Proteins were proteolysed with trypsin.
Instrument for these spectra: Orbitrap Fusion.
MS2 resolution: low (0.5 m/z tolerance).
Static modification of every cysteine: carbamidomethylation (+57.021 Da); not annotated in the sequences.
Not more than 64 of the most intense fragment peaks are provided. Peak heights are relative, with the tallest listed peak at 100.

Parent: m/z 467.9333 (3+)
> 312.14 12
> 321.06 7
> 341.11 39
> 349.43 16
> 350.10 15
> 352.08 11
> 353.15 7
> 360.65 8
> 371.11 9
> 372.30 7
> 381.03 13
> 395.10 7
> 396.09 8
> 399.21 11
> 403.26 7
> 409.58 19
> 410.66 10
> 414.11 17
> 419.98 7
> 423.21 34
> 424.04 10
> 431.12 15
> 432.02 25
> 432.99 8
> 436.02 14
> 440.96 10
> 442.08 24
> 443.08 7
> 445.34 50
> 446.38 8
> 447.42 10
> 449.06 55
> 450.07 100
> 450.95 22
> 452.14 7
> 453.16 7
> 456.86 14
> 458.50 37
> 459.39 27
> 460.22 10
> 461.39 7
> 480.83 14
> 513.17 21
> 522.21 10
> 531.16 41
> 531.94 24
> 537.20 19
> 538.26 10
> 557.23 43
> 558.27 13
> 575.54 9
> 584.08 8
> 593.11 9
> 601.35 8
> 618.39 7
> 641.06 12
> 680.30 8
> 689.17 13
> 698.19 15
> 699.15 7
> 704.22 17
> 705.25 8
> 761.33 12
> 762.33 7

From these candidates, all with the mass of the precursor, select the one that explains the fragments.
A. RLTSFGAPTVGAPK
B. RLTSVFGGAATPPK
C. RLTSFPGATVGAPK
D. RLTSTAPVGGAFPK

Option B. The b and y ions that match come to 4 for A, 20 for B, 5 for C and 4 for D.

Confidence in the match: 99%
Peak labels:
m/z 321.06: y7++
m/z 341.11: y3
m/z 371.11: b3
m/z 381.03: b7++
m/z 409.58: b8++
m/z 423.21: y9++
m/z 442.08: y4
m/z 443.08: y4 iso1
m/z 445.34: b9++
m/z 480.83: b10++
m/z 513.17: y5
m/z 531.16: b11++
m/z 557.23: b5
m/z 558.27: b5 iso1
m/z 584.08: y6
m/z 680.30: y8-H2O
m/z 698.19: y8
m/z 699.15: y8 iso1
m/z 704.22: b6
m/z 705.25: b6 iso1
m/z 761.33: b7
m/z 762.33: b7 iso1